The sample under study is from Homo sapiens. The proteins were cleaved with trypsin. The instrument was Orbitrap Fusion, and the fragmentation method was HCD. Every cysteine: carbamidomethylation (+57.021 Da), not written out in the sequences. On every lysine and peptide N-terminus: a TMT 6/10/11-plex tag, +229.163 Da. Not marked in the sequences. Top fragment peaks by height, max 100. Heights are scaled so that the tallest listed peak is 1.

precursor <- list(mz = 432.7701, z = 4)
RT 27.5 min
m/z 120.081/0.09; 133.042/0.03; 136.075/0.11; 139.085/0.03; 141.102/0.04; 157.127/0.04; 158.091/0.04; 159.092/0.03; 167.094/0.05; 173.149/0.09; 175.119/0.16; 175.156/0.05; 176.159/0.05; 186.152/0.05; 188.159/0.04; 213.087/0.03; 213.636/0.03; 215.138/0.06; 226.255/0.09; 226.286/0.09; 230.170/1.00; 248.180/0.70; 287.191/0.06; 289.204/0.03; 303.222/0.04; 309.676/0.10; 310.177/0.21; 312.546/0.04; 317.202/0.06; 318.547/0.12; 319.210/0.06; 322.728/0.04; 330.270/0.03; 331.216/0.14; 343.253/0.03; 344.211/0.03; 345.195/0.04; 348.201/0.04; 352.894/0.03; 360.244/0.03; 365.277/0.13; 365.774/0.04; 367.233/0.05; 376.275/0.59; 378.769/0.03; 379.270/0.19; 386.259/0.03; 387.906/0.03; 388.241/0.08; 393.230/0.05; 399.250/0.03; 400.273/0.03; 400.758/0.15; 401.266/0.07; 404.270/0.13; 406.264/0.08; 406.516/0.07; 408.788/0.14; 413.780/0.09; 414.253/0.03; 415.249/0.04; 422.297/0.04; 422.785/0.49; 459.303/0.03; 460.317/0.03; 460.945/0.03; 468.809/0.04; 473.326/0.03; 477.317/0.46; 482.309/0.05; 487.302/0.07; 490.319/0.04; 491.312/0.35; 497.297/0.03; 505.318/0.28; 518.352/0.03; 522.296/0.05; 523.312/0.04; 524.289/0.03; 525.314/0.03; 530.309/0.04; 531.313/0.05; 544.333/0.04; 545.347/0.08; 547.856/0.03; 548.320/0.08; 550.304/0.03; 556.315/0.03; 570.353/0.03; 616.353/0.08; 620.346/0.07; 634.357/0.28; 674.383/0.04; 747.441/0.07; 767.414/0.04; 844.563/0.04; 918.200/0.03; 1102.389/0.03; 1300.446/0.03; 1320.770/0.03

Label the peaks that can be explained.
ion	m/z
y1	376.28
y2	505.32
y3	634.36
y4	747.44
b2^2	322.73
b3^2	379.27
b4	844.56
b4^2	422.79
b5^2	491.31
b6^2	547.86
y2-H2O	487.30
y3-H2O	616.35
b4-H2O^2	413.78
b5-H2O^2	482.31
intact tag	230.17

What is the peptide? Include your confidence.
KGISHLEEK (99%)

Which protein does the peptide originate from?
Splicing factor Cactin (CACTIN, Q8WUQ7), residues 219 to 227.